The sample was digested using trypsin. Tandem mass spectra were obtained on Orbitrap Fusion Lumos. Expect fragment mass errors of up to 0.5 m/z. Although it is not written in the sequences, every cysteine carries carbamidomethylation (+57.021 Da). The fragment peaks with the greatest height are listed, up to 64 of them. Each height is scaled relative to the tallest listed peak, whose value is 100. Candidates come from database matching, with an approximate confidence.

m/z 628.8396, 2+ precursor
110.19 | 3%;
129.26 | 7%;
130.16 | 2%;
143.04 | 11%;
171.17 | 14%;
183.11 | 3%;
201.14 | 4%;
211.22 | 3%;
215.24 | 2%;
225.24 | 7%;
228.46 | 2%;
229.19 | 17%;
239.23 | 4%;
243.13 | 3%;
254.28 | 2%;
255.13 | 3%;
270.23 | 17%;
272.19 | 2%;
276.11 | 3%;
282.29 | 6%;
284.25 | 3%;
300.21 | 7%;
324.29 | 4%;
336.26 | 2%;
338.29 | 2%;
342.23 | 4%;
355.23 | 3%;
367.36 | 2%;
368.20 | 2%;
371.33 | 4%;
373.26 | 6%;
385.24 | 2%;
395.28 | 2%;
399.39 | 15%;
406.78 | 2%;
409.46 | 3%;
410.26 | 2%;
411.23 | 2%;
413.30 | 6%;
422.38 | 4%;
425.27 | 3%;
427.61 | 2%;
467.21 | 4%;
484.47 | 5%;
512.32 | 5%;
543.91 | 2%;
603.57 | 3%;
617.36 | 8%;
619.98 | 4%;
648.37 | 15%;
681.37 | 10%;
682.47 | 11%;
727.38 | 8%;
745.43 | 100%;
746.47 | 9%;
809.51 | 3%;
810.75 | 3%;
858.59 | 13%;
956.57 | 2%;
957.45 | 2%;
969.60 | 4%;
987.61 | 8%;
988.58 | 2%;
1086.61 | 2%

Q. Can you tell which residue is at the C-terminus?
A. Lysine [K].

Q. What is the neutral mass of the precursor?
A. 1255.665 Da, which is the difference m/z − 1.00728 multiplied by 2.

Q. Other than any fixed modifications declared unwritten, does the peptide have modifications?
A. No, there is none to report.

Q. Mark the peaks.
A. [(422.38, "y4"), (648.37, "y6 +PE"), (745.43, "y7 +P"), (373.26, "y7^2"), (858.59, "y8 +L"), (987.61, "y9 +E"), (1086.61, "y10 +V"), (543.91, "y10^2"), (171.17, "b2 +GL"), (270.23, "b3 +V"), (399.39, "b4 +E"), (512.32, "b5 +L"), (727.38, "y7-H2O"), (969.60, "y9-H2O"), (143.04, "a2"), (371.33, "a4"), (484.47, "a5"), (619.98, "precursor-H2O^2"), (746.47, "y7 M+1"), (988.58, "y9 M+1")]

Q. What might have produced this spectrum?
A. GLVELPPETSSK
Est. probability: 0.99

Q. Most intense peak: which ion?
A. m/z 745.43 is labelled y7, which refers to the last 7 residues (PPETSSK), charge 1+.

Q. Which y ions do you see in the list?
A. y4, y6, y7, y8, y9 and y10.

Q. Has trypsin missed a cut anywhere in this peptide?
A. No missed cleavages.

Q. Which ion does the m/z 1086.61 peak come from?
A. The peak at m/z 1086.61 is the ion y10, which here means the last 10 residues (VELPPETSSK), charge 1+.